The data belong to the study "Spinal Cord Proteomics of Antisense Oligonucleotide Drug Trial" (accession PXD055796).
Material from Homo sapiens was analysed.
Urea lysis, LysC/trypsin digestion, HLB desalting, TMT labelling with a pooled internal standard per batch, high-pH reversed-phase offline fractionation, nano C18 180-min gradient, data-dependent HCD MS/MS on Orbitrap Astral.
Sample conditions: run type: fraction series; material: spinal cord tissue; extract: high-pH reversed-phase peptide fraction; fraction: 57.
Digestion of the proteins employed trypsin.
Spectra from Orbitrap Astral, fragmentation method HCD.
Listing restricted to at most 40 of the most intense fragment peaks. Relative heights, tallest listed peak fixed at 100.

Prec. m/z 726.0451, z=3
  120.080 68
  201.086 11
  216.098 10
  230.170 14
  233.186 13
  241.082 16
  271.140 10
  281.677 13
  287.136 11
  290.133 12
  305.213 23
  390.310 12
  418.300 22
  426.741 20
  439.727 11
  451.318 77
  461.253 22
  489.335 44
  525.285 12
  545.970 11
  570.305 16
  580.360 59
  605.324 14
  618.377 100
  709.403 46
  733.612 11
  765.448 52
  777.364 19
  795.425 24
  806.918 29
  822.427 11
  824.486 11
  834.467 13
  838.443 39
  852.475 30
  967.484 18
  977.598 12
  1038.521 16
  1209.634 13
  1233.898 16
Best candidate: (tmtpro)-LAEFSSQAAEEEEK(tmtpro)
Match probability: 99%
Mods: a TMTpro tag on the N-terminus and a TMTpro tag on K14 | Share of listed intensity explained: 70% | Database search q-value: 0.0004 | Protein's organism: Homo sapiens | Order not shown by the fragments: S6-A8
Explained peaks: imm F (120.08) | int(AE) (201.09) | int(SQ) (216.10) | int(QAA) (271.14) | y2-H2O 2+ (281.68) | int(SQA) (287.14) | intact tag (305.21) | b1 (418.30) | y1 (451.32) | b2 (489.34) | y2 (580.36) | b3 (618.38) | y3 (709.40) | b4 (765.45) | a5 (824.49) | b5-H2O (834.47) | y4 (838.44) | b5 (852.48) | y5 (967.48) | y6 (1038.52) | b9 (1209.63)